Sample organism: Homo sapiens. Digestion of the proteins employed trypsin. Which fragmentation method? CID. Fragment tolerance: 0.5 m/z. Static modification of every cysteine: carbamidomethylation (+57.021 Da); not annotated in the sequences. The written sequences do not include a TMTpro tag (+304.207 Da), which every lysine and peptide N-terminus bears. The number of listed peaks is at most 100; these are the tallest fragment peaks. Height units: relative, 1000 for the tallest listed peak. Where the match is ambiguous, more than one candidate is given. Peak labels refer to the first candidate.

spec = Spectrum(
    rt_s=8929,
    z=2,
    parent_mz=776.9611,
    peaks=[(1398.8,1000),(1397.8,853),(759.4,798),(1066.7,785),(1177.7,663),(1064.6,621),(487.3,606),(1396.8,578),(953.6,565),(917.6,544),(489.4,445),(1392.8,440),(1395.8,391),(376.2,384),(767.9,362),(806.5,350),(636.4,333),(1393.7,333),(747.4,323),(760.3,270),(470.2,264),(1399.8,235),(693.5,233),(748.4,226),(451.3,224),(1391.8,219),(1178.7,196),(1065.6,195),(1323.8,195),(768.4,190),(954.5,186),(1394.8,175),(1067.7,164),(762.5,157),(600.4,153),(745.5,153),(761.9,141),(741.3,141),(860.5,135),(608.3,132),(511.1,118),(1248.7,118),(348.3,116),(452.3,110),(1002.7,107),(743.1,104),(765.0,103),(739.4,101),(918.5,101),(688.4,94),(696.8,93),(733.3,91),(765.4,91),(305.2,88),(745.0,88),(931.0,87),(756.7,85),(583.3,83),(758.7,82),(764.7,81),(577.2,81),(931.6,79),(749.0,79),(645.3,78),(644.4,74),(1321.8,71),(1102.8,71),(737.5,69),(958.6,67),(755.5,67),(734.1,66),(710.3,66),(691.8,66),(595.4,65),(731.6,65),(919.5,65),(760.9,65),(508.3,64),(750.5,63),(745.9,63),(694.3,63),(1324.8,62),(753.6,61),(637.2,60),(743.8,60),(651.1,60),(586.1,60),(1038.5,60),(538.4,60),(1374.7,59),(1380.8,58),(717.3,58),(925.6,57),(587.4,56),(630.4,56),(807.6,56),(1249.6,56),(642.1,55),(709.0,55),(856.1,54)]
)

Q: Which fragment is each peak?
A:
1066.7: b7
1177.7: y10
1064.6: y9
487.3: y4
953.6: b6
917.6: y8
489.4: b2
376.2: b1
767.9: prec-H2O(2+)
806.5: b5
636.4: b3
747.4: y6
470.2: y4-NH3
693.5: b4
1178.7: y10+i
1065.6: y9+i
954.5: b6+i
1067.7: b7+i
600.4: y5
860.5: y7
608.3: a3
348.3: a1
918.5: y8+i
583.3: y5-NH3
694.3: b4+i
637.2: b3+i
925.6: a6
807.6: b5+i

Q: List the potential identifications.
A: ALFGIFIPSQR
Conf.: near certain

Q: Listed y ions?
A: y4, y5, y6, y7, y8, y9 and y10.

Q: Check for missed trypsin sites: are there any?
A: It has none.

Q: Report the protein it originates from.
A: DNA polymerase epsilon catalytic subunit A (POLE, Q07864), residues 1498 to 1508.